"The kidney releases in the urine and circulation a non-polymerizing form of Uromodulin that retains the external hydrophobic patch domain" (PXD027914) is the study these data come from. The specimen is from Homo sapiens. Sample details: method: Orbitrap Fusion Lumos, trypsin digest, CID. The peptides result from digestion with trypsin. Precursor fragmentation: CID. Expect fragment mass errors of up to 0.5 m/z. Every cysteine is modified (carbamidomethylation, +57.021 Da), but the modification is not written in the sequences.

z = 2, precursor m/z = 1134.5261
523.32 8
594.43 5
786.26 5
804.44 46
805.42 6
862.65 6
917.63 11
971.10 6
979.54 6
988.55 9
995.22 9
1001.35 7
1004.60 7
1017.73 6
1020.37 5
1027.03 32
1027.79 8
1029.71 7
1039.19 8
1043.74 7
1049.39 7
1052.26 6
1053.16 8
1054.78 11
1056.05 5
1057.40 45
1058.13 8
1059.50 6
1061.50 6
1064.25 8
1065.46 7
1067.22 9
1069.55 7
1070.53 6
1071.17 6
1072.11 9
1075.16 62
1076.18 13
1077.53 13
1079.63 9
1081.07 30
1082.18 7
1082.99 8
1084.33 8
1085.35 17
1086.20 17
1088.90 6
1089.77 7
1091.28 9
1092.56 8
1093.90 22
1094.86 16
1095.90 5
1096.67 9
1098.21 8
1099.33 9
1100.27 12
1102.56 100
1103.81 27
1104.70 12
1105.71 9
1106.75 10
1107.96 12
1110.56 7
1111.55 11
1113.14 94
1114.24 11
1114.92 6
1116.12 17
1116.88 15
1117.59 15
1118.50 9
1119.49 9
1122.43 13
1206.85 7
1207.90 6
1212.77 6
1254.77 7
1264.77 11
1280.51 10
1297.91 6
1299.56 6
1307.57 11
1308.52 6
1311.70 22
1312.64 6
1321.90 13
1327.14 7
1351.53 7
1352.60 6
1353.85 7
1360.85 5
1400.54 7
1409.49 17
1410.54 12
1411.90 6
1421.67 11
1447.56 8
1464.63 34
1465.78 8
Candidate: [Carbamyl]-GDTFSCM[Oxidation]VGHEALPLAFTQK
ID confidence: 85%
Also possible: something unlisted (15%)
Modifications: carbamylation on the N-terminus and oxidation on M7 | Calculated monoisotopic mass: 2267.0351 Da | Error: +1.1 ppm | Source protein: Immunoglobulin heavy constant alpha 1 (IGHA1, P01876) | Measured neutral mass: 2267.038 Da
Annotated peaks: 523.32 y4, 594.43 y5, 804.44 y7, 805.42 y7 13C, 917.63 y8, 988.55 y9, 1027.03 y18^2, 1117.59 y10, 1118.50 y10 13C, 1254.77 y11, 1280.51 b11, 1311.70 y12, 1312.64 y12 13C, 1351.53 b12, 1352.60 b12 13C, 1464.63 b13, 1465.78 b13 13C